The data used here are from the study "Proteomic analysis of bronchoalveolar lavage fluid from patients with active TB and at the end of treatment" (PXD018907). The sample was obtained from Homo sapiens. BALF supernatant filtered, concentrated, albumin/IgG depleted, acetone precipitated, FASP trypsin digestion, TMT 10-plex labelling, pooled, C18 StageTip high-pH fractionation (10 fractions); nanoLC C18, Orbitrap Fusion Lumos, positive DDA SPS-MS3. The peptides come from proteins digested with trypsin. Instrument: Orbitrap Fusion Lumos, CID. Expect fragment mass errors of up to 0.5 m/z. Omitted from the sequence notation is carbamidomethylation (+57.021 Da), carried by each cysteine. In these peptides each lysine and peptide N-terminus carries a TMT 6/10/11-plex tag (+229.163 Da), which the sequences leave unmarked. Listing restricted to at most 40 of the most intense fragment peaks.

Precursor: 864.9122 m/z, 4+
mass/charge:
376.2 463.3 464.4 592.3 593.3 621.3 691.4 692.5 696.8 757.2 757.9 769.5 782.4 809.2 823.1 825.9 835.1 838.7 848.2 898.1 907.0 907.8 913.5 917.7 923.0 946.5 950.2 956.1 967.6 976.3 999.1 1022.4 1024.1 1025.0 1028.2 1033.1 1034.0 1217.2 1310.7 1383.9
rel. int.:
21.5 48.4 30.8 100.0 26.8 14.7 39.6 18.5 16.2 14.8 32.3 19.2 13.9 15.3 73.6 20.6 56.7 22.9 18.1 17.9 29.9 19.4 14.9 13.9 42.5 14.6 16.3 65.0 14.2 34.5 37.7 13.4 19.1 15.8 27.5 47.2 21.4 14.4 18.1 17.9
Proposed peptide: SHCIAEVENDEMPADLPSLAADFVESK and an aluminium ion in place of three protons (+23.958 Da), position not fixed by the fragments, probability 0.90
From protein: Albumin (ALB, P02768) | Observed mass: 3455.620 Da
Peak identities: y1 at 376.2, y2 at 463.3, y3 at 592.3, y4 at 691.4, y11(2+) at 696.8, y13(2+) at 823.1, b11(2+) at 757.2, b15(2+) at 976.3, b16(2+) at 1033.1, b20(2+) at 1217.2, b23(2+) at 1383.9, b15-18(2+) at 967.6, b14-18(2+) or y15-18(2+) at 898.1, b14(2+) or y15(2+) at 907.0, y3 isotope at 593.3, y4 isotope at 692.5